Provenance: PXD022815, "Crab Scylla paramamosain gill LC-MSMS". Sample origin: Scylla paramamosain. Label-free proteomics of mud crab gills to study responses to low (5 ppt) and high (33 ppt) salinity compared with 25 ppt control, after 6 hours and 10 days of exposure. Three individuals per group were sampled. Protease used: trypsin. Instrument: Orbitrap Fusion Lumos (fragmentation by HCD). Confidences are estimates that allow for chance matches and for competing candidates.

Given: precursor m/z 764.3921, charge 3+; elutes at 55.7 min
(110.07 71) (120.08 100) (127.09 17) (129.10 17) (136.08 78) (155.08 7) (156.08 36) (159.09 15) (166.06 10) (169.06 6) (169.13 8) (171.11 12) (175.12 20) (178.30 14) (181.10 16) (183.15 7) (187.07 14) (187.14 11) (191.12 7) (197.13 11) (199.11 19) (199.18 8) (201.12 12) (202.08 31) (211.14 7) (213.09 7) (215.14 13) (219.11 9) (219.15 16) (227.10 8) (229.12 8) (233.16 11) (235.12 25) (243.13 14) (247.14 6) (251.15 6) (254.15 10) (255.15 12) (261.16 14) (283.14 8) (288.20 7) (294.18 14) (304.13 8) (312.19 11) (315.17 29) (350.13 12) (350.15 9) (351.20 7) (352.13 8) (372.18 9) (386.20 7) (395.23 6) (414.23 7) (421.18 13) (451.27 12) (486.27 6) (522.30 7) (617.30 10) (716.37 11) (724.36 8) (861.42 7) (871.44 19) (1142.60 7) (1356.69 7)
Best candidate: EGYFVEPTIITGLPHDAPVVH
Reliability: 0.85
Other contenders: other (0.15)
Molecular formula: C107H159N25O31
Precursor error: -3.9 ppm
Cleavages seen: 8 of 20
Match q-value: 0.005
Source protein: aldehyde dehydrogenase (NAD(+)) (O3P69_015102, A0AAW0T4V3)
Residues: 406-426
Species: Scylla paramamosain
Precursor neutral mass: 2290.154 Da
Labelled peaks: Imm-F 120.08 | Imm-Y 136.08 | Imm-H 110.07 | y1 156.08 | y8 871.44 | b2 187.07 | internal PTI-H2O 294.18 | internal PHDA 421.18 | y4 451.27 | y2 255.15 | b3 350.13 | internal PTI 312.19 | internal PHDAPV 617.30 | internal PHD 350.15 | y11 1142.60 | y5 522.30 | b2-H2O 169.06